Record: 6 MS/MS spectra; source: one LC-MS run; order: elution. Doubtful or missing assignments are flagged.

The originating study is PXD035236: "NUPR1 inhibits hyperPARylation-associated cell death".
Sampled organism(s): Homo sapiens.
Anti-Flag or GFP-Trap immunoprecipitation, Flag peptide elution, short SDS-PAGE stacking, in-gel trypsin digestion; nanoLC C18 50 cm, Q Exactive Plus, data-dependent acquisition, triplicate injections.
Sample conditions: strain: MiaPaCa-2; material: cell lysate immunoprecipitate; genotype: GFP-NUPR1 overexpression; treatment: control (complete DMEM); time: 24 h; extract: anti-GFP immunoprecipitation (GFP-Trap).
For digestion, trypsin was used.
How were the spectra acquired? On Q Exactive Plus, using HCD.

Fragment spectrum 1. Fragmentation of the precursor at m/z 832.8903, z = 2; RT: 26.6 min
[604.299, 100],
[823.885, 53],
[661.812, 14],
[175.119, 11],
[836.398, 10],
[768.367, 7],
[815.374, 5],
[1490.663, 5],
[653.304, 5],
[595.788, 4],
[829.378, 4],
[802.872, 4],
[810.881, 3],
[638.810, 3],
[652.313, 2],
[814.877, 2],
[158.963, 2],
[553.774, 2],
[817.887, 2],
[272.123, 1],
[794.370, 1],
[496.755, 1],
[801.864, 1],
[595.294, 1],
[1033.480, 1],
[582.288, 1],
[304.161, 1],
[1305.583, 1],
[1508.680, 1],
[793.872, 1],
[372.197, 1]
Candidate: EAAAN[Deamidated]TNRPSPGGHER (high, 98%)
Peak identities:
| m/z | ion |
|---|---|
| 175.119 | y1 |
| 272.123 | b3 |
| 304.161 | y2 |
| 372.197 | internal TNR |
| 496.755 | y9++ |
| 553.774 | y10++ |
| 595.294 | y11-H2O++ |
| 595.788 | y11-NH3++ |
| 604.299 | y11++ |
| 652.313 | y6 |
| 653.304 | y12-NH3++ |
| 661.812 | y12++ |
| 768.367 | y15++ |
| 823.885 | precursor-H2O++ |
| 829.378 | b8 |
| 836.398 | y8 |
| 1305.583 | y12-NH3 |
| 1490.663 | b15 |

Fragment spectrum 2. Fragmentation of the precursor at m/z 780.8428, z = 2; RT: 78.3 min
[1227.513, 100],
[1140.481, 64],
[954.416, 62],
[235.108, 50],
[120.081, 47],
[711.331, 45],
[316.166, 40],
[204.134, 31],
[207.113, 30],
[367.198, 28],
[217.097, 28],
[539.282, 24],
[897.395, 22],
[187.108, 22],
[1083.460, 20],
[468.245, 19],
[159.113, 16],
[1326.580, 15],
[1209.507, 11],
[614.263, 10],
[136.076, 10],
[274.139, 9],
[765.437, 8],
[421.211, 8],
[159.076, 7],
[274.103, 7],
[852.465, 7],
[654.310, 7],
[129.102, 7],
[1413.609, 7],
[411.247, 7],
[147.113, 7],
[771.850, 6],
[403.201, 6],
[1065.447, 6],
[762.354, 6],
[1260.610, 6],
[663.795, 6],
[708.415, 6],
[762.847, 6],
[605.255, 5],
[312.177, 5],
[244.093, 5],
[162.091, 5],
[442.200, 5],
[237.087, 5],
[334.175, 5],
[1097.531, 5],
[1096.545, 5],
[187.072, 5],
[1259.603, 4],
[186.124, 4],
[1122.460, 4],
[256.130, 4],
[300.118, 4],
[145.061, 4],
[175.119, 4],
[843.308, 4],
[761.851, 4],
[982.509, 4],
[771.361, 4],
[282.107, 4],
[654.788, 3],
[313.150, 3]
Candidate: FSVSGEGE[Carbamidomethyl]GDATYGK (medium, 75%)
Peak identities:
| m/z | ion |
|---|---|
| 120.081 | imm(F) |
| 129.102 | y1-H2O |
| 136.076 | imm(Y) |
| 145.061 | internal SG |
| 147.113 | y1 |
| 159.076 | internal GE-CO |
| 186.124 | y2-H2O |
| 187.072 | internal GE |
| 187.108 | y2-NH3 |
| 204.134 | y2 |
| 207.113 | a2 |
| 217.097 | b2-H2O |
| 235.108 | b2 |
| 244.093 | internal GE[Carbamidomethyl] |
| 256.130 | internal SVS-H2O |
| 274.103 | internal SGE |
| 274.139 | internal SVS |
| 316.166 | b3-H2O |
| 334.175 | b3 |
| 367.198 | y3 |
| 403.201 | b4-H2O |
| 421.211 | b4 |
| 468.245 | y4 |
| 539.282 | y5 |
| 605.255 | y12-H2O++ |
| 614.263 | y12++ |
| 654.310 | y6 |
| 654.788 | y13-H2O++ |
| 663.795 | y13++ |
| 711.331 | y7 |
| 897.395 | y8 |
| 954.416 | y9 |
| 1065.447 | y10-H2O |
| 1083.460 | y10 |
| 1122.460 | y11-H2O |
| 1140.481 | y11 |
| 1209.507 | y12-H2O |
| 1227.513 | y12 |
| 1326.580 | y13 |
| 1413.609 | y14 |

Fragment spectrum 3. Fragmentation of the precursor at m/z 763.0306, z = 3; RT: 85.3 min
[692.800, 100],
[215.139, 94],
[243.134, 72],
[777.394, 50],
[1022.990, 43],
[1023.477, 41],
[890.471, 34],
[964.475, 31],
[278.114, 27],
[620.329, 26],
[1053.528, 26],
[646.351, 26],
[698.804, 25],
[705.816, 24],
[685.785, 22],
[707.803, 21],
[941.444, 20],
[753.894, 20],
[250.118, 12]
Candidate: LEYNYNSHNVYIMAD[Carbamidomethyl]KQK (very low, 25%) / LEYNYNSHNVYIMADK[Carbamidomethyl]QK (very low, 15%)
Positional isomers that this scan does not fully resolve.
Peak identities under the best match:
| m/z | ion |
|---|---|
| 215.139 | a2 |
| 243.134 | b2 |
| 250.118 | internal YN-CO |
| 278.114 | internal YN |
| 646.351 | y5 |
| 777.394 | y6 |
| 890.471 | y7 |
| 941.444 | y15++ |
| 1022.990 | y16++ |
| 1053.528 | y8 |

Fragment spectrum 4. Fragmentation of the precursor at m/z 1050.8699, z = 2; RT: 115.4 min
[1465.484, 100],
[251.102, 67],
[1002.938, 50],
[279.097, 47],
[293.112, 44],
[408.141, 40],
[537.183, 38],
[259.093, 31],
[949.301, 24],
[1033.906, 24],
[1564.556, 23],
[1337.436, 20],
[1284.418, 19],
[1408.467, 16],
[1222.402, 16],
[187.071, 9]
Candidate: DYEEVGADSADGEDEGEEY with a sodium ion in place of a proton (+21.982 Da); the site is not settled (low, 40%)
Peak identities:
| m/z | ion |
|---|---|
| 187.071 | internal AD |
| 251.102 | a2 |
| 259.093 | internal EE |
| 279.097 | b2 |
| 293.112 | y2-H2O |
| 408.141 | b3 |
| 537.183 | b4 |
| 949.301 | y8 |
| 1222.402 | y11 |
| 1337.436 | y12 |
| 1408.467 | y13 |
| 1465.484 | y14 |
| 1564.556 | y15 |

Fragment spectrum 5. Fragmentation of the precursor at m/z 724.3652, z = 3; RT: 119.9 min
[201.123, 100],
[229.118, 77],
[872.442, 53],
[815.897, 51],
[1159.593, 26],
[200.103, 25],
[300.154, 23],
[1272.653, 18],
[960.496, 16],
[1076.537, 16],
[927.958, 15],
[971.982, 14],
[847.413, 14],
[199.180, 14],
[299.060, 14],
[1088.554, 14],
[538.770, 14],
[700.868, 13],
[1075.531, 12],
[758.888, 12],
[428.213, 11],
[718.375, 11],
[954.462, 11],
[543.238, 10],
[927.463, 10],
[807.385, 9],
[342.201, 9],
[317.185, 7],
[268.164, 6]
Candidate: DLAQIN[Deamidated]DLQAQLEEANKEK (fairly high, 90%)
Peak identities:
| m/z | ion |
|---|---|
| 200.103 | internal AQ |
| 201.123 | a2 |
| 229.118 | b2 |
| 300.154 | b3 |
| 428.213 | b4 |
| 700.868 | y12++ |
| 718.375 | y6 |
| 807.385 | y14-NH3++ |
| 815.897 | y14++ |
| 847.413 | y7 |
| 872.442 | y15++ |
| 927.463 | y16-H2O++ |
| 927.958 | y16-NH3++ |
| 960.496 | y8 |
| 971.982 | y17++ |
| 1088.554 | y9 |
| 1159.593 | y10 |

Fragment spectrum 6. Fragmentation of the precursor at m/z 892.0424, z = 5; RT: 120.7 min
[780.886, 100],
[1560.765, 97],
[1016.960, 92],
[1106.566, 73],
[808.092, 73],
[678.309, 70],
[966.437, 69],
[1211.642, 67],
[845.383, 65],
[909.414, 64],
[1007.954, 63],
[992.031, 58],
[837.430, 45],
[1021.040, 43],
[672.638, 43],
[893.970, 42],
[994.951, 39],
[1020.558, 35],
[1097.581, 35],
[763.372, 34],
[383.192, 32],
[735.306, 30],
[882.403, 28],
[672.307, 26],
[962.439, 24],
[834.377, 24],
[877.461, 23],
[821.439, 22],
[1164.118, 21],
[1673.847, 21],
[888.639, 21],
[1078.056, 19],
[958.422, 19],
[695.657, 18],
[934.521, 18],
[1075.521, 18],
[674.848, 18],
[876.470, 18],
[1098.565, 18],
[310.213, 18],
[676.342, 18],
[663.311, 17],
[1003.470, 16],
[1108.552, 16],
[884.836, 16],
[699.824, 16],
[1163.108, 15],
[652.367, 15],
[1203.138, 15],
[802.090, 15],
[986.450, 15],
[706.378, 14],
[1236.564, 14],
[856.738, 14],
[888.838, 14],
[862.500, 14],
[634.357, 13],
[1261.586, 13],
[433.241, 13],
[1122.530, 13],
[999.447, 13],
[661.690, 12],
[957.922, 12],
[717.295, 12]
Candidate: SRGIGTVTFEQSIEAVQAISM[Oxidation]FN[Deamidated]GQLLFDRPMHVKMDER selected as M+1 (low, 50%)
Peak identities:
| m/z | ion |
|---|---|
| 780.886 | y12++ |
| 837.430 | y13++ |
| 893.970 | y14++ |
| 1108.552 | y18-H2O++ |
| 1560.765 | y12 |
| 1673.847 | y13 |